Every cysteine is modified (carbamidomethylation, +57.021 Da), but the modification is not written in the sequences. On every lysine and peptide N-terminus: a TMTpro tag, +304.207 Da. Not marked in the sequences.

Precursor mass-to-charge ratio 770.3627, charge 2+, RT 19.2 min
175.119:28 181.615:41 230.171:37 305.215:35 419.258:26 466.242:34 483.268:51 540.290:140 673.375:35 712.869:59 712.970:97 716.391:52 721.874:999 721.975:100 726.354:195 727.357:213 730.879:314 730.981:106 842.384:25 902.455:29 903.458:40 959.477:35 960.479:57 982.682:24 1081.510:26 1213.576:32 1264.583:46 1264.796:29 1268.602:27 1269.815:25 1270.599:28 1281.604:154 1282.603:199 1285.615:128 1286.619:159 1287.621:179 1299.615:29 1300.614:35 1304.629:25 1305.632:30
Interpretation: GGLS(ph)DGEGPPGGR 0.90
Mods: phosphorylation on S4
Molecular formula: C54[13C]7H100N17[15N]2O25P
Precursor mass error: +3.7 ppm
Explained intensity: 16%
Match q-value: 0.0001
Protein's organism: Mus musculus
Observed mass: 1538.711 Da
Residues whose order the peaks leave open: G1-G2, L3-D5, G6-E7, P9-G12
Peaks accounted for:
y1	175.119
intact tag	305.215
b2	419.258
y5-NH3	466.242
y5	483.268
y6	540.290
b5-H3PO4	716.391
y8	726.354
b7-H3PO4	902.455
b8-H3PO4	959.477

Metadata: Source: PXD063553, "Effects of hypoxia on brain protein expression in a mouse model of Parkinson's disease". Derived from Mus musculus. Experimental condition: strain: C57BL/6J; material: substantia nigra; extract: phosphopeptide enrichment (Fe-NTA); method: TMTpro multiplex, Orbitrap LC-MS/MS; mixed conditions: alpha-synuclein monomer or preformed fibril injection, normoxia (21% oxygen) or hypoxia (11% oxygen). The digest was prepared with trypsin. The method of fragmentation was HCD.